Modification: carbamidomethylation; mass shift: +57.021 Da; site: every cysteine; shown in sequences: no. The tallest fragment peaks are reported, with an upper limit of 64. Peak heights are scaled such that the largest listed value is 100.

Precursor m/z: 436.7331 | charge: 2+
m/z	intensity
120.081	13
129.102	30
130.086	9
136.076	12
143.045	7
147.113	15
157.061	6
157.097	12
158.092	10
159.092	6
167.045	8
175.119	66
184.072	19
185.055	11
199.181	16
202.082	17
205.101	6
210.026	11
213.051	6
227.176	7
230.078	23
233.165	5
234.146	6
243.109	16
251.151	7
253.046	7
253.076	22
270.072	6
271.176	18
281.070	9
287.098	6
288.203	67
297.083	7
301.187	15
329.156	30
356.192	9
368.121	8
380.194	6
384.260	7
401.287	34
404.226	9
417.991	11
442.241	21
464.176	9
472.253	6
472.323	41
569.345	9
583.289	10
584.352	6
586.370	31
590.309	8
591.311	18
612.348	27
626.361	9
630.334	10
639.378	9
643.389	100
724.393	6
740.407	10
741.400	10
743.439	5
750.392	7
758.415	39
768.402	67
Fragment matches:
175.119 y1 +R
288.203 y2 +L
401.287 y3 +I
472.323 y4 +A
586.370 y5 +N
643.389 y6 +G
758.415 y7 +D
230.078 b2 +ND
287.098 b3 +G
158.092 y1-NH3
271.176 y2-NH3
384.260 y3-NH3
569.345 y5-NH3
626.361 y6-NH3
740.407 y7-H2O
213.051 b2-NH3
270.072 b3-NH3
202.082 a2
199.181 int(IL-CO)
227.176 int(IL)
243.109 int(GNA)
356.192 int(GNAI)
Sequences that fit:
1. NDGNAILR 99%
Molecular formula: C35H61N13O13
Matched intensity: 51%
Species: Homo sapiens
Observed mass: 871.452 Da
Residues whose order the peaks leave open: none

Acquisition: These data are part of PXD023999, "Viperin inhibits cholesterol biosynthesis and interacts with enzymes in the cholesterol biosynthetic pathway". The sample was taken from Homo sapiens. Recorded for this sample: strain: HEK293T; material: cells; genotype: 3x-FLAG empty vector; treatment: anti-FLAG pull-down; extract: anti-FLAG immunoprecipitation. Cleaved with trypsin. Measured on Orbitrap Fusion (HCD).